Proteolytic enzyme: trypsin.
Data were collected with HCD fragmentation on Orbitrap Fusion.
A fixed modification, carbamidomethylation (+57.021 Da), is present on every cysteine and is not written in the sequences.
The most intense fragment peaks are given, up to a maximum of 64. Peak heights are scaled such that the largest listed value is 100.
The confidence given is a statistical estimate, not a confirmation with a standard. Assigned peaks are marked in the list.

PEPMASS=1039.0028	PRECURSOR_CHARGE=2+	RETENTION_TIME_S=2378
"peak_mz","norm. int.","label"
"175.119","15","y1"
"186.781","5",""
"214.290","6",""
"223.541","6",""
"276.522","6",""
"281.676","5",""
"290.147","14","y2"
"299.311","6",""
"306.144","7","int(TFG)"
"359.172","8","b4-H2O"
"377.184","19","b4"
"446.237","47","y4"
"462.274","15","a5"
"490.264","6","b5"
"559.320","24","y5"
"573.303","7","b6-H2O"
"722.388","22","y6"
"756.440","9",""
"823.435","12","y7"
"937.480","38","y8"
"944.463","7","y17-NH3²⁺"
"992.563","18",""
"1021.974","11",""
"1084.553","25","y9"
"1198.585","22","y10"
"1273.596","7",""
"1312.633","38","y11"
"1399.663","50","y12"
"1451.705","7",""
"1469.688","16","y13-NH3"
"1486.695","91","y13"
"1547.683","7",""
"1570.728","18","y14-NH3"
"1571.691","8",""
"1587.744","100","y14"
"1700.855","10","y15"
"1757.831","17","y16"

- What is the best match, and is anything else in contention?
  ATFGLTSSNNFNTYLGVDR (very strong)

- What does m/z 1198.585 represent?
  The ion at m/z 1198.585 is y10, corresponding to the last 10 residues (NFNTYLGVDR), charge 1+.

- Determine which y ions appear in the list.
  y1, y2, y4, y5, y6, y7, y8, y9, y10, y11, y12, y13, y14, y15 and y16.